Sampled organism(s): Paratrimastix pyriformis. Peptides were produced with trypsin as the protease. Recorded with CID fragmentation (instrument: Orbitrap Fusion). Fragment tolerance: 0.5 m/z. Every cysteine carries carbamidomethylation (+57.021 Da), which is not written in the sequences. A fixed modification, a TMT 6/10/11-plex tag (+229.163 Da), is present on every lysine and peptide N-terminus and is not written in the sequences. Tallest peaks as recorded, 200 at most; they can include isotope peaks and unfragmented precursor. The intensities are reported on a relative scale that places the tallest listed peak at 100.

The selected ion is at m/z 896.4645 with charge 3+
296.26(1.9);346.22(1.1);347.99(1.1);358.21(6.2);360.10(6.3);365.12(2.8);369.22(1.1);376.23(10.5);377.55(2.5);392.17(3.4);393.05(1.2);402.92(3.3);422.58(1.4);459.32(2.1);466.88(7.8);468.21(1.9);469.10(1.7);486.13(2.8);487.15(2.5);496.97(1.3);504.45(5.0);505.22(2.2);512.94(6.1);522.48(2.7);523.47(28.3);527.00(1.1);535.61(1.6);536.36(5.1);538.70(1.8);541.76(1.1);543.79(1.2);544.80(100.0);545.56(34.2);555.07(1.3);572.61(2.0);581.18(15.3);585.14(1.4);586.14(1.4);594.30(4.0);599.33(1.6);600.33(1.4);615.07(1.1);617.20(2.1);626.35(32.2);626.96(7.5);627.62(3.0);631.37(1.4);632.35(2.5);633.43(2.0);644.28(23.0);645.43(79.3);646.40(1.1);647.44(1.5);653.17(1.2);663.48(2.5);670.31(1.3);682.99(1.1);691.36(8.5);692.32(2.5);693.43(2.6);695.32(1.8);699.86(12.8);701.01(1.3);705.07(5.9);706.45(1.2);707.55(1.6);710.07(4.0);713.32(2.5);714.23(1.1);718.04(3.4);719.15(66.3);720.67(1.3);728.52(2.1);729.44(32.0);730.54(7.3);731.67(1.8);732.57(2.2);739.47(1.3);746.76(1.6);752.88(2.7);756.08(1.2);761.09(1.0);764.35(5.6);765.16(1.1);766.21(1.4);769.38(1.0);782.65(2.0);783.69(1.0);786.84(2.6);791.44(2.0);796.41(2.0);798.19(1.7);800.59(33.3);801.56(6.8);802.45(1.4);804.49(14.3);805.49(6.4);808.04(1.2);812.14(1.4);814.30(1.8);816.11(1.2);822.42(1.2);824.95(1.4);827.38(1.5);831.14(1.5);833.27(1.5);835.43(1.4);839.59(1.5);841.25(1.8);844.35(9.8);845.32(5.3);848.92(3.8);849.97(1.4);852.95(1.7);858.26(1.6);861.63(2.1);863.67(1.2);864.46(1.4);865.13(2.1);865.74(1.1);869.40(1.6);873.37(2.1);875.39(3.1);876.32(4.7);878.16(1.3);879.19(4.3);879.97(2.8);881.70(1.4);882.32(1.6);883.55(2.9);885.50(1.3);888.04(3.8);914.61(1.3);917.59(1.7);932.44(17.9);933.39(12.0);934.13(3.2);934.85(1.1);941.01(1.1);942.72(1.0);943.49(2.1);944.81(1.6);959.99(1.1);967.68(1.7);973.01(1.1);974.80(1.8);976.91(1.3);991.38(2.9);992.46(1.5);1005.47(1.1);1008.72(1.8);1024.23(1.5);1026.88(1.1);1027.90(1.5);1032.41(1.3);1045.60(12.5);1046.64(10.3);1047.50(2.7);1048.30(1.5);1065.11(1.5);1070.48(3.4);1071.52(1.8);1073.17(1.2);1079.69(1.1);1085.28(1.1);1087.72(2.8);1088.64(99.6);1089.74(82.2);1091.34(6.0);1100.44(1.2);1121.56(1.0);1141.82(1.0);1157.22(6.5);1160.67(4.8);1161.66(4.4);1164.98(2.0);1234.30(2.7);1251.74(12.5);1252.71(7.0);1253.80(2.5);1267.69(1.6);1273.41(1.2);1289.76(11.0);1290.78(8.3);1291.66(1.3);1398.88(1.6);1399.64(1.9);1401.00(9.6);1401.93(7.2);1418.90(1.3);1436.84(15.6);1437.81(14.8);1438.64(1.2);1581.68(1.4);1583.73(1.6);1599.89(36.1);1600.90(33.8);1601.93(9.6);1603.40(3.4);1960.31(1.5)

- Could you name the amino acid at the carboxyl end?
  It is lysine (K).

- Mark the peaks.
  376.23 is y1, 504.45 is y2, 523.47 is b7++, 544.80 is y7++, 581.18 is b8++, 626.35 is y8++, 632.35 is y3, 645.43 is b9++, 691.36 is b4, 692.32 is b4 isotope, 699.86 is y9++, 719.15 is b10++, 729.44 is y4, 730.54 is y4 isotope, 764.35 is y10++, 800.59 is b11++, 804.49 is b5, 805.49 is b5 isotope, 844.35 is y5, 845.32 is y5 isotope, 932.44 is b6, 933.39 is b6 isotope, 1045.60 is b7, 1046.64 is b7 isotope, 1088.64 is y7, 1089.74 is y7 isotope, 1160.67 is b8, 1161.66 is b8 isotope, 1251.74 is y8, 1252.71 is y8 isotope, 1289.76 is b9, 1290.78 is b9 isotope, 1436.84 is b10, 1437.81 is b10 isotope, 1599.89 is b11, 1600.90 is b11 isotope

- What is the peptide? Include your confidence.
  SLNFIQIDEFYPM(ox)DPQQK (prob. 99%)

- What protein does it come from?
  Glucosamine-6-phosphate deaminase (PAPYR_5649, A0ABQ8UHG3), residues 102 to 119.

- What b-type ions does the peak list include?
  b4, b5, b6, b7, b8, b9, b10 and b11.